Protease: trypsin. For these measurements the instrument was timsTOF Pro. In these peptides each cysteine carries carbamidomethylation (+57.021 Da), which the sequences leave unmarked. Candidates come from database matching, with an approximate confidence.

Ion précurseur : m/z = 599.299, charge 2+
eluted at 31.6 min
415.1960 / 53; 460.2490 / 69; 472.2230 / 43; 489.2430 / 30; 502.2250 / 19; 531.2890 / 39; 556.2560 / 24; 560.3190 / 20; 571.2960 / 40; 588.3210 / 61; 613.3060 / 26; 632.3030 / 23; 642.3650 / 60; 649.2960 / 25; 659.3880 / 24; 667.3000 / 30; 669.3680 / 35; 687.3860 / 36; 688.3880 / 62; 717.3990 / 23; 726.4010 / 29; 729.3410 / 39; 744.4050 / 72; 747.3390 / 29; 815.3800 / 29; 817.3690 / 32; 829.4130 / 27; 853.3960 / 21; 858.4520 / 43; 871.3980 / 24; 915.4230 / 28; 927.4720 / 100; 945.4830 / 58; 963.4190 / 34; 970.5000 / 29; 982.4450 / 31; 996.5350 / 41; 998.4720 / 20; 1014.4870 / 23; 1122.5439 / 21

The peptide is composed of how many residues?
A total of 12 residues.

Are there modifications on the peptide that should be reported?
None.

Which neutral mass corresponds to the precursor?
With 1.00728 as the proton mass, (m/z − 1.00728) × 2 = 1196.583 Da.

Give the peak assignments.
* 927.4720 = b10-H2O+
* 744.4050 = b8+
* 588.3210 = b6+
* 945.4830 = b10+
* 858.4520 = b9+
* 571.2960 = b6-NH3+
* 531.2890 = b5+
* 687.3860 = b7+
* 669.3680 = b7-H2O+
* 982.4450 = y10-NH3+
* 667.3000 = y7+
* 726.4010 = b8-H2O+
* 649.2960 = y7-H2O+
* 659.3880 = a7+
* 871.3980 = y9+
* 853.3960 = y9-H2O+
* 560.3190 = a6+

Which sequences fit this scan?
{"VVQGFGVGNSSF": "99%"}

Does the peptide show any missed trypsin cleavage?
There are none.